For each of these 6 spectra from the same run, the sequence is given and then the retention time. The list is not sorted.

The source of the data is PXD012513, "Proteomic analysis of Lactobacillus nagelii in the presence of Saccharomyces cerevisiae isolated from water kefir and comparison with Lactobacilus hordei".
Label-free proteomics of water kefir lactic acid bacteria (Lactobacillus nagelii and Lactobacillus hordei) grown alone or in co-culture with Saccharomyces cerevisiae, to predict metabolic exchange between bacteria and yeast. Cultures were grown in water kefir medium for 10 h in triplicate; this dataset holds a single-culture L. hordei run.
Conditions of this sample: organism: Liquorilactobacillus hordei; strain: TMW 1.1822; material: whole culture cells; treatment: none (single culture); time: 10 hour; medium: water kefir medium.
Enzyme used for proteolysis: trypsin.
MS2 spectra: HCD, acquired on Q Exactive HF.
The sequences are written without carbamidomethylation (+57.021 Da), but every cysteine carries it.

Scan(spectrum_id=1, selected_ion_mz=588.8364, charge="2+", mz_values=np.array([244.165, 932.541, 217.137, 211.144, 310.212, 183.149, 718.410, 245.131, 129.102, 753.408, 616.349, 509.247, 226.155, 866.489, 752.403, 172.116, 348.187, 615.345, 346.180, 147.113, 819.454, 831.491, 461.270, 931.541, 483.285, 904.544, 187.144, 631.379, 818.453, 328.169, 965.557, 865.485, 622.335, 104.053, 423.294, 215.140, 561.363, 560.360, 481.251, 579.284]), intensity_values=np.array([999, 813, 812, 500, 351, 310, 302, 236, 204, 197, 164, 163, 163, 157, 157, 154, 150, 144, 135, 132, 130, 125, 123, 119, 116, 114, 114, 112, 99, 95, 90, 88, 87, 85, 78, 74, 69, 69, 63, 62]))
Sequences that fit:
#1 MITLSGIIGSGK (near certain)
Fragment annotation:
147.113,y1
348.187,y4
461.270,y5
631.379,y7
718.410,y8
831.491,y9
932.541,y10
245.131,b2
346.180,b3
129.102,y1-H2O
328.169,b3-H2O
217.137,a2
104.053,imm(M)
Eluted at 95.0 min

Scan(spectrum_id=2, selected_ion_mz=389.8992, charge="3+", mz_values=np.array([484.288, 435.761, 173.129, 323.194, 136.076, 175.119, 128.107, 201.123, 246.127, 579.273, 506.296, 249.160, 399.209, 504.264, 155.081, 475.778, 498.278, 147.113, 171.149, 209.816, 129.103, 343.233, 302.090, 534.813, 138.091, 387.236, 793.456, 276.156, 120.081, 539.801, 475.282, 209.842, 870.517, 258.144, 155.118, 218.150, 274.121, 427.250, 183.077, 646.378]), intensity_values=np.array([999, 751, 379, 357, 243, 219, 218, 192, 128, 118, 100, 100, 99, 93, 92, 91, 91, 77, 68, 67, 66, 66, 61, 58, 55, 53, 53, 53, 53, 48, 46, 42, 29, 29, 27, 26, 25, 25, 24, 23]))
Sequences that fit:
#1 VTPPTEIVRR (near certain)
Fragment annotation:
175.119,y1
387.236,y6 2+
870.517,y7
435.761,y7 2+
484.288,y8 2+
323.194,y8 3+
534.813,y9 2+
201.123,b2
427.250,y7-NH3 2+
475.282,y8-H2O 2+
475.778,y8-NH3 2+
173.129,a2
Eluted at 44.1 min

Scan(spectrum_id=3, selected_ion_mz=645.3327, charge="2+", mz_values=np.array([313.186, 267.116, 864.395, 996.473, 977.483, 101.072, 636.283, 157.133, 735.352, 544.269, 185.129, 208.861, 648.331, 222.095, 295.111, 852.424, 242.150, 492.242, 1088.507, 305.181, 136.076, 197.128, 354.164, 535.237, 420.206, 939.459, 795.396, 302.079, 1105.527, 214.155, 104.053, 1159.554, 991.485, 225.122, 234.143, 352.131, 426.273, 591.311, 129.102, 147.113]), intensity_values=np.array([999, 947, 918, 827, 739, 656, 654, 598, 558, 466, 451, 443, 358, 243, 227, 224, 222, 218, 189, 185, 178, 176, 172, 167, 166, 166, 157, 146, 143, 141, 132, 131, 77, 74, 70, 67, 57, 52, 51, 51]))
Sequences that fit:
#1 ALQIEVTDDASK (near certain)
Fragment annotation:
147.113,y1
234.143,y2
305.181,y3
420.206,y4
535.237,y5
636.283,y6
735.352,y7
864.395,y8
977.483,y9
1105.527,y10
185.129,b2
313.186,b3
426.273,b4
129.102,y1-H2O
1088.507,y10-NH3
544.269,y10-H2O 2+
157.133,a2
214.155,int LQ-CO
242.150,int LQ
101.072,imm(Q)
Apparently also in the isolation window: MYGSGFGVSTER [z=2] - b2 295.111, b3 352.131, y4 492.242, y5 591.311, y6 648.331, y7 795.396, y8 852.424, y9 939.459, y10 996.473
Eluted at 58.6 min

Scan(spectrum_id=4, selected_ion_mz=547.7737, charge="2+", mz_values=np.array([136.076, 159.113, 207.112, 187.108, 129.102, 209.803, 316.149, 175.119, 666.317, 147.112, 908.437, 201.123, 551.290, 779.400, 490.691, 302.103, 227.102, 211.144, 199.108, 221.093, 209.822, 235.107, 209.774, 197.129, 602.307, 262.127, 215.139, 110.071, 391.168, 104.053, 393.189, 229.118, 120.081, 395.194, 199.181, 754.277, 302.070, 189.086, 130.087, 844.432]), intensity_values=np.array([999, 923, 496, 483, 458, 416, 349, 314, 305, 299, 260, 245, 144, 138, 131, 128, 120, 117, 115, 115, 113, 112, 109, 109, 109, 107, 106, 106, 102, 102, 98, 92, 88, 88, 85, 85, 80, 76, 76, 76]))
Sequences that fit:
#1 SVEIDGVM[Oxidation]TK (near certain)
Fragment annotation:
147.112,y1
395.194,y3
551.290,y5
666.317,y6
779.400,y7
908.437,y8
187.108,b2
316.149,b3
129.102,y1-H2O
130.087,y1-NH3
159.113,a2
104.053,imm(M)
Eluted at 53.0 min

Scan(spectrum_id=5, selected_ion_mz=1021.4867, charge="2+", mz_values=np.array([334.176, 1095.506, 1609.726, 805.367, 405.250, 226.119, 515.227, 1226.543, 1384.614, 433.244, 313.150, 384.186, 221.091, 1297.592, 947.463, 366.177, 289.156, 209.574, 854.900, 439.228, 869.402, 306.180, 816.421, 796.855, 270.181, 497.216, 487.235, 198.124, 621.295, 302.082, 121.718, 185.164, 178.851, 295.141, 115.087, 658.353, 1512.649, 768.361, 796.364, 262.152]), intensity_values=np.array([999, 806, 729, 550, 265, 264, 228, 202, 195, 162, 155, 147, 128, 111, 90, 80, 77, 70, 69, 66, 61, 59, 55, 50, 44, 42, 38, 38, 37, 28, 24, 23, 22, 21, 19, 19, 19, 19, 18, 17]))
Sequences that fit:
#1 YGIVPQSAMPETFNSSASR (near certain)
Fragment annotation:
262.152,y2
621.295,y6
768.361,y7
869.402,y8
1095.506,y10
1226.543,y11
1297.592,y12
1384.614,y13
1609.726,y15
805.367,y15 2+
854.900,y16 2+
221.091,b2
334.176,b3
433.244,b4
658.353,b6
816.421,b8
947.463,b9
796.364,y15-H2O 2+
796.855,y15-NH3 2+
306.180,a3
405.250,a4
198.124,int PQ-CO
226.119,int PQ
270.181,int GIV
295.141,int PQS-H2O
313.150,int PQS
384.186,int PQSA
515.227,int PQSAM
Eluted at 80.5 min

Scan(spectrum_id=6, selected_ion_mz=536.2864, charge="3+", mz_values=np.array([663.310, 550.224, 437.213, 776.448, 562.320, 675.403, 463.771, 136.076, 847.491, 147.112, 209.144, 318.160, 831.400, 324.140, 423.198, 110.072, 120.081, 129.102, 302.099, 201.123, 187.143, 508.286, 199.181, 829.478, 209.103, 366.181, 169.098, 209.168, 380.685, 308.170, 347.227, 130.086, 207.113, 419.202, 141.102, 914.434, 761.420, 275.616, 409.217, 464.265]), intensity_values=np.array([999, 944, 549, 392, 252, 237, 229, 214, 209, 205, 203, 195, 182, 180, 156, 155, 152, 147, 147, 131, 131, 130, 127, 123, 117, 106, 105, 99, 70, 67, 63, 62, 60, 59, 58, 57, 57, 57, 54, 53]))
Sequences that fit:
#1 YRDDLPATLNTTVK (near certain)
Fragment annotation:
147.112,y1
347.227,y3
562.320,y5
675.403,y6
776.448,y7
847.491,y8
550.224,b4
275.616,b4 2+
663.310,b5
380.685,b6 2+
831.400,b7
129.102,y1-H2O
130.086,y1-NH3
829.478,y8-H2O
463.771,y9-H2O 2+
464.265,y9-NH3 2+
914.434,b8-H2O
141.102,int PA-CO
169.098,int PA
201.123,int TV
136.076,imm(Y)
Eluted at 61.4 min